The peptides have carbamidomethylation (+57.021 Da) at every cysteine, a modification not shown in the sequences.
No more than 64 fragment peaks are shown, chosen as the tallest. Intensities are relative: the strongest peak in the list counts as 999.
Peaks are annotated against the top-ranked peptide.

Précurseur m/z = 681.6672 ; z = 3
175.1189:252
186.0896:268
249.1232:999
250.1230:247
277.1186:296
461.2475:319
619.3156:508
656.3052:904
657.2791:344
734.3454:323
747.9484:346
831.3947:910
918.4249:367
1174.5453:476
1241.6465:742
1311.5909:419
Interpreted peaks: 175.1189 -> y1 +R; 461.2475 -> y4 +TNA; 734.3454 -> y7 +DSA; 831.3947 -> y8 +P; 918.4249 -> y9 +S; 1174.5453 -> y12 +AGQ; 1311.5909 -> y13 +H; 656.3052 -> y13++; 277.1186 -> b2 +FE; 249.1232 -> a2
Sequences that fit: {"FETLQLHAGQSPDSATNAR": 0.99}
Modifications: none; Mass error: -1.0 ppm; Share of listed intensity explained: 68%

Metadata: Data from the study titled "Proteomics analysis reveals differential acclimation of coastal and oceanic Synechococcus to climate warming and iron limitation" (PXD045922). Recorded for this sample: organism: Synechococcus sp; material: cells; medium: Aquil synthetic seawater. The protease here was trypsin. Acquisition instrument: Q Exactive.